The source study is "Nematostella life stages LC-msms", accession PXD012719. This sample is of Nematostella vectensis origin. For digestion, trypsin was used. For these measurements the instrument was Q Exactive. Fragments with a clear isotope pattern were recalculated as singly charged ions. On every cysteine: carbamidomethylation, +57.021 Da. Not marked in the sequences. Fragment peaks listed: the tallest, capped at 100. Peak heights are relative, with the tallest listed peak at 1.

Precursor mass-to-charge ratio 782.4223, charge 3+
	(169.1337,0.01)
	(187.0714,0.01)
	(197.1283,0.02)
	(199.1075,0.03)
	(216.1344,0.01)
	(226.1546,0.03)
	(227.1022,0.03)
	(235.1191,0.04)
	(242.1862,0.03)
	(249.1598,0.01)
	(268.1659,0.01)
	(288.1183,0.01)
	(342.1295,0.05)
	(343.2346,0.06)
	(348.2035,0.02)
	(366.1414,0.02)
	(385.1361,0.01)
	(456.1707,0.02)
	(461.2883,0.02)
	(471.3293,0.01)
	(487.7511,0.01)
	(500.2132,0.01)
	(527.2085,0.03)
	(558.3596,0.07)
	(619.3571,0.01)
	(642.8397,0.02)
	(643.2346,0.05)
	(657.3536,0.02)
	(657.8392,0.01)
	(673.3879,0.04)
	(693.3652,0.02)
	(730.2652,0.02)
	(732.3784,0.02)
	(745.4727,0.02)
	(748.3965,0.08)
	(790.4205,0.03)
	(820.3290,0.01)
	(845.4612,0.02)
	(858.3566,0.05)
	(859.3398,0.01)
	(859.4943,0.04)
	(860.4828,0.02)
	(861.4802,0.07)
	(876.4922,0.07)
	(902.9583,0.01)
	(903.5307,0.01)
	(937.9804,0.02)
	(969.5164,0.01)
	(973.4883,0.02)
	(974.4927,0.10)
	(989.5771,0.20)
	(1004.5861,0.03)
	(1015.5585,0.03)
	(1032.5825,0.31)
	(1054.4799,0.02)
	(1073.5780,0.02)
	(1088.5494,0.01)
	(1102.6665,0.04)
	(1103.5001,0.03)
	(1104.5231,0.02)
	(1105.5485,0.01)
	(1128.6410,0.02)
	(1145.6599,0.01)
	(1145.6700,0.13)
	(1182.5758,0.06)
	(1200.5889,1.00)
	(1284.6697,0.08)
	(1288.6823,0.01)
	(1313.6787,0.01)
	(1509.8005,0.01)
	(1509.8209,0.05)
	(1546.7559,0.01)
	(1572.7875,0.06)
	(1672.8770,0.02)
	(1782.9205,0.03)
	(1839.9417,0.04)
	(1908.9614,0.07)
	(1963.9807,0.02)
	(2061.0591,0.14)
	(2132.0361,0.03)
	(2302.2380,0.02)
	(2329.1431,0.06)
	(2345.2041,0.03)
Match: (+43.01)-LKPHLLSAEIPEDWDSKPVK [75%]
Measured neutral mass: 2344.245 Da
Fragment matches:
169.1337 → PV-CO internal
197.1283 → PV internal
199.1075 → PE-CO internal
216.1344 → SK internal
226.1546 → KP internal
227.1022 → PE internal
235.1191 → PH internal
268.1659 → b2-NH3
288.1183 → SAE internal
342.1295 → PED internal
343.2346 → y3
348.2035 → PHL internal
461.2883 → PHLL internal
471.3293 → y4
487.7511 → y8++
558.3596 → y5
619.3571 → PHLLSA internal
643.2346 → PEDWD internal
673.3879 → y6
730.2652 → PEDWDS internal
745.4727 → b6
903.5307 → b8
937.9804 → b16++
974.4927 → y8
1004.5861 → a9
1015.5585 → b9-NH3
1032.5825 → b9
1128.6410 → b10-NH3
1145.6700 → b10
1182.5758 → y10-H2O
1200.5889 → y10
1313.6787 → y11
1672.8770 → b14
2061.0591 → y18